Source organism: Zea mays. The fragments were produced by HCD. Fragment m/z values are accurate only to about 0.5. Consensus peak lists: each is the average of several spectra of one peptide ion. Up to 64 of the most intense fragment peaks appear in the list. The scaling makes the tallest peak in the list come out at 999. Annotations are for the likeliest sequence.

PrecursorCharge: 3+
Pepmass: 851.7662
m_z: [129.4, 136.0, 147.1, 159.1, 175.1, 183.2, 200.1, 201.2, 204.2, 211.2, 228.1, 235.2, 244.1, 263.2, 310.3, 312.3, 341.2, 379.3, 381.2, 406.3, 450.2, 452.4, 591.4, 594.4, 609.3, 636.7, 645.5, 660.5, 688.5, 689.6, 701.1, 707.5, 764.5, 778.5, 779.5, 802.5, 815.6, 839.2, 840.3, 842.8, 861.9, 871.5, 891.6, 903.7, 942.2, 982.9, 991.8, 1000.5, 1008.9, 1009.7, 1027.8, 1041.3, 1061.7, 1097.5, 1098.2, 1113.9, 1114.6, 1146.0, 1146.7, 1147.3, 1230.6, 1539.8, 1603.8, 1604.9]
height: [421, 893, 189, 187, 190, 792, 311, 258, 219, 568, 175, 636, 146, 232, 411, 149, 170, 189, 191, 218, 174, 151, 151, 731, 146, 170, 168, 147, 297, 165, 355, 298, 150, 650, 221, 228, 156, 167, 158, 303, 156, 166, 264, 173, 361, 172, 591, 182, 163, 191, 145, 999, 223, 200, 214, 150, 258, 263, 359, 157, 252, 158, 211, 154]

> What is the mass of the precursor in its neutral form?
The calculation (m/z − 1.00728) × 3 returns 2552.277 Da.

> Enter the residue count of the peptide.
Peptide length = 24 residues.

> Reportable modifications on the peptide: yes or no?
Yes, oxidation on M11.

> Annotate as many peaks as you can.
y1 +K at 147.1; y2 +G at 204.2; y4 +SD at 406.3; y6 +GM at 594.4; y7 +I at 707.5; y8 +A at 778.5; y9 +I at 891.6; y12 +PNQ at 1230.6; y15 +PM[Oxidation]E at 1603.8; y15++ at 802.5; y18++ +AAH at 942.2; y19++ +V at 991.8; y20++ +V at 1041.3; y21++ +L at 1097.5; y22++ +P at 1146.0; y22+++ at 764.5; b2 +VY at 263.2; b19++ at 1008.9; a2 at 235.2; y8 iso1 at 779.5; y15 iso1 at 1604.9

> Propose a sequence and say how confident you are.
VYPLVVAAHPM[Oxidation]EPNQIAIGMSDGK, probability 99%

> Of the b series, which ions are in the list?
b2 and b19.